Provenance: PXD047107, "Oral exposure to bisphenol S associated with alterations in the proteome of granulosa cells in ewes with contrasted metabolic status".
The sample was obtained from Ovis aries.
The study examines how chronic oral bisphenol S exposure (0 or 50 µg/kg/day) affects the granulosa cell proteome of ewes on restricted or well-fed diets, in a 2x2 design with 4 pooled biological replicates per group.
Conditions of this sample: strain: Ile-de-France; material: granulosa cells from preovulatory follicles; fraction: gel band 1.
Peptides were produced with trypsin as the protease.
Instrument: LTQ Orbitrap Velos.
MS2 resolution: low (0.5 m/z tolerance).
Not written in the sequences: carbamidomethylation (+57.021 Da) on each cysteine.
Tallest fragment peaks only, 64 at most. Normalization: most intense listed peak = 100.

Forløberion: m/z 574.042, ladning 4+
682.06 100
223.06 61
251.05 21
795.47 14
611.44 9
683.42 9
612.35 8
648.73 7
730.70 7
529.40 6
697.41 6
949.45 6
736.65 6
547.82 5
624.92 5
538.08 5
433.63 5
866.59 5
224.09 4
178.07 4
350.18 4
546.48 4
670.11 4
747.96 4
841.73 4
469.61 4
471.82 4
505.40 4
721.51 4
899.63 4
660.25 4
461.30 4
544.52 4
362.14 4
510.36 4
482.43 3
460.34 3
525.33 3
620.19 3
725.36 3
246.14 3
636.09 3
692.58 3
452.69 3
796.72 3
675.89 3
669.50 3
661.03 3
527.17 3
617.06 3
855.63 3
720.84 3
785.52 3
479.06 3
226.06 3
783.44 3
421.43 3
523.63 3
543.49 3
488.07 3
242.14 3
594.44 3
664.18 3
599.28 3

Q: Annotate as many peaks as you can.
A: 246.14: y_2 +VK | 482.43: y_4 +HV | 611.44: y_5 +E | 795.47: y_7 +IA | 866.59: y_8 +A | 251.05: b_2 +SY | 350.18: b_3 +V | 725.36: b_6 +M(ox)DI | 683.42: b_19+++ | 223.06: a_2 | 682.06: y_19+++ or y_6

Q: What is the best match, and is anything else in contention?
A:
#1 SYVM(ox)DIKDSTEAAAIAEHVVK - near certain, 99%

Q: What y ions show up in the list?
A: y2, y4, y5, y7 and y8.

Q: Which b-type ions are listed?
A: b2, b3, b6 and b19.

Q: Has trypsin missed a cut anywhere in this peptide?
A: 1, C-terminal to K7.